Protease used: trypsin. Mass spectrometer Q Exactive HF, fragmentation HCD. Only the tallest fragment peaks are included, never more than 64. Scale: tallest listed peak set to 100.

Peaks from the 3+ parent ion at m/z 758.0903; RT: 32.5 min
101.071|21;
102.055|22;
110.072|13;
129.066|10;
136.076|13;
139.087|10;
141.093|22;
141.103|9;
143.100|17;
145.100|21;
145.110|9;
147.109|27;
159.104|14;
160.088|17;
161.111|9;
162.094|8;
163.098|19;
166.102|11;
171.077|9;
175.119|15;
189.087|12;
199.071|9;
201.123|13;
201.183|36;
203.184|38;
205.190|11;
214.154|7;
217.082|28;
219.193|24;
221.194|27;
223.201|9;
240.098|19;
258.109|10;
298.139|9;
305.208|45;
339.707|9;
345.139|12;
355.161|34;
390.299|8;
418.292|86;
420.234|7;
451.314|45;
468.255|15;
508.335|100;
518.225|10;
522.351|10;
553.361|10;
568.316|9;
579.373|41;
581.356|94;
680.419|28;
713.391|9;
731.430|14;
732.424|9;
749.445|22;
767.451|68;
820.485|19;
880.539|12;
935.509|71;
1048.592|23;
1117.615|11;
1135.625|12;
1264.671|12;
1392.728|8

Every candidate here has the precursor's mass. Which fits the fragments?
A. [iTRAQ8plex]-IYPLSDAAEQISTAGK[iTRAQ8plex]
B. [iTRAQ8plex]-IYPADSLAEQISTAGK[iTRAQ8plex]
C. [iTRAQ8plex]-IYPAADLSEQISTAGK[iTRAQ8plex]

C ([iTRAQ8plex]-IYPAADLSEQISTAGK[iTRAQ8plex]). Matched b and y fragment ions: 11 for A, 12 for B and 15 for C.

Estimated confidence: confident, 99%
Peak assignments: 451.314 -> y1 | 508.335 -> y2 | 579.373 -> y3 | 680.419 -> y4 | 767.451 -> y5 | 880.539 -> y6 | 418.292 -> b1 | 581.356 -> b2 | 749.445 -> b4 | 820.485 -> b5 | 935.509 -> b6 | 1048.592 -> b7 | 1135.625 -> b8 | 1264.671 -> b9 | 1392.728 -> b10 | 731.430 -> b4-18 | 1117.615 -> b8-18 | 390.299 -> a1 | 553.361 -> a2 | 129.066 -> int(AG) | 171.077 -> int(ST-18) | 189.087 -> int(ST) | 199.071 -> int(SE-18) | 201.123 -> int(LS) | 217.082 -> int(SE) | 240.098 -> int(EQ-18) | 258.109 -> int(EQ) | 345.139 -> int(SEQ) | 355.161 -> int(PAAD) | 101.071 -> imm Q | 102.055 -> imm E | 136.076 -> imm Y | 305.208 -> intact tag